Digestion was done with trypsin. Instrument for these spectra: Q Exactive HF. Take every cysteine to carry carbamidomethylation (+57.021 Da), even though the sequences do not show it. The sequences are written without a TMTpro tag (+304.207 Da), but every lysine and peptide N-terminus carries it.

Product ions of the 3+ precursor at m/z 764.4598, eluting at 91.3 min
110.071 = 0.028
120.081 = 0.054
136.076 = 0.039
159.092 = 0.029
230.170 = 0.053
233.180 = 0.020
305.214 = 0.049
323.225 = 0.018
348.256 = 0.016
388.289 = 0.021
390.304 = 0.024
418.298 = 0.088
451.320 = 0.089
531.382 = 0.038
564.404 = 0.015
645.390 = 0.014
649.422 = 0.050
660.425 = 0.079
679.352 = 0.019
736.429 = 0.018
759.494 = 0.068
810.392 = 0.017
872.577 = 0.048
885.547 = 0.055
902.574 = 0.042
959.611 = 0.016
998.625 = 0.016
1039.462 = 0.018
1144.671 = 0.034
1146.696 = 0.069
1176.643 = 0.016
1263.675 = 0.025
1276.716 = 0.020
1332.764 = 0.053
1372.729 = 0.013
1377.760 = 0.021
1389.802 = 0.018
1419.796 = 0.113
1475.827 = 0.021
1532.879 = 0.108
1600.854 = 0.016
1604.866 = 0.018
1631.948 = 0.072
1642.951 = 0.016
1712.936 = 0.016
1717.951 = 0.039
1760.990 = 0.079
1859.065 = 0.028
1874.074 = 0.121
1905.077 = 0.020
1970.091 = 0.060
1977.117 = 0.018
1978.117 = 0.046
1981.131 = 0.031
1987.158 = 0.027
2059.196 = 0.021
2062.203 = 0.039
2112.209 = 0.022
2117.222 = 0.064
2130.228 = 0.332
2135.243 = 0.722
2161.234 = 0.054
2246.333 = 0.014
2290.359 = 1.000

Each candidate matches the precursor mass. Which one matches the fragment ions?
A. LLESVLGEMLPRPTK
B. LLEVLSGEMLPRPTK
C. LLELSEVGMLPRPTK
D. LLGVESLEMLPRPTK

B: LLEVLSGEMLPRPTK.

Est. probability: 0.99
Explained peaks: y14 1874.074, y10 1419.796, y11 1532.879, y1 451.320, b1 418.298, y13 1760.990, b3 660.425, y12 1631.948, y7 1146.696, b4 759.494, y5-NH3 885.547, y9 1332.764, y3 649.422, whole tag 305.214, b5 872.577, y5 902.574, b2 531.382, a1 390.304, b9 1276.716, b10 1389.802, b12 1642.951, b6 959.611, b7-H2O 998.625